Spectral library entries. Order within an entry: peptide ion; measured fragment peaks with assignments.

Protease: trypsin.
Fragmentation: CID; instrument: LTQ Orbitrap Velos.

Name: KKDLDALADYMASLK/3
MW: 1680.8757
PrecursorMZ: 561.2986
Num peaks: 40
272.171 16
347.229 21 y3
378.734 33
383.726 12 b7-H2O 2+
384.221 10 b7-NH3 2+
385.256 18
392.732 92 b7 2+
414.251 26
418.265 27 y4
428.250 96 b8 2+
449.721 28 y8 2+
461.789 15
485.763 74 b9 2+
498.341 16
505.289 10
506.262 13 y9 2+
513.285 24
548.964 10
549.306 51 y5
549.622 13
550.303 15
590.341 20
591.331 33
596.377 11
600.335 10 b5
632.816 25 b11 2+
647.873 24
661.834 50
668.334 25 b12 2+
671.372 22 b6
678.029 36
704.414 20
711.861 12
712.369 56 y6
742.408 22
768.392 30 b14 2+
775.401 11
784.456 24 b7
827.396 100 y7
898.433 79 y8
P(correct): 0.99

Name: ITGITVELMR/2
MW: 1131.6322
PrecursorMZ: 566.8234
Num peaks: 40
187.144 10 a2
215.139 15 b2
254.150 10 b3-H2O
284.196 8
306.159 12 y2
357.249 36 a4
385.245 30 b4
419.243 9 y3
424.711 22
425.745 18
431.266 8
435.333 8
468.281 9 b5-H2O
473.743 13
486.292 8 b5
507.756 7
508.763 20
510.282 7 y9 2+
548.285 24 y4
548.417 40
555.293 54
647.353 23 y5
669.830 8
683.362 22
683.692 19
684.027 15
697.008 7
697.338 8
700.335 11
709.366 11
748.401 92 y6
839.442 15
847.410 23
848.413 29
913.463 15
917.443 8
918.508 65 y8
946.475 16
1016.521 100
1029.535 7
P(correct): 0.99

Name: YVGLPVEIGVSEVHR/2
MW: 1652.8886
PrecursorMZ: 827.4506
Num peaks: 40
235.143 3 a2
263.138 3 b2
303.207 2
312.179 3 y2
320.160 14 b3
331.199 2
405.249 23 a4
411.245 3 y3
433.243 12 b4
439.253 2 internal LPVE
540.289 5 y4
567.391 2
602.324 2 y11-H2O 2+
611.332 49 y11 2+
627.320 14 y5
629.369 4 b6
667.873 4 y12 2+
696.385 29 y13 2+
704.816 2
726.388 6 y6
745.916 2 y14 2+
758.407 7 b7
783.409 28 y7
787.429 2
809.934 5
871.492 7 b8
896.493 11 y8
928.512 2 b9
956.464 5
959.491 4
1025.539 10 y9
1027.583 5 b10
1117.004 2
1124.617 2 y10
1221.657 100 y11
1244.678 2
1342.718 2 b13
1343.739 2
1391.771 3 y13
1479.793 3 b14
P(correct): 0.99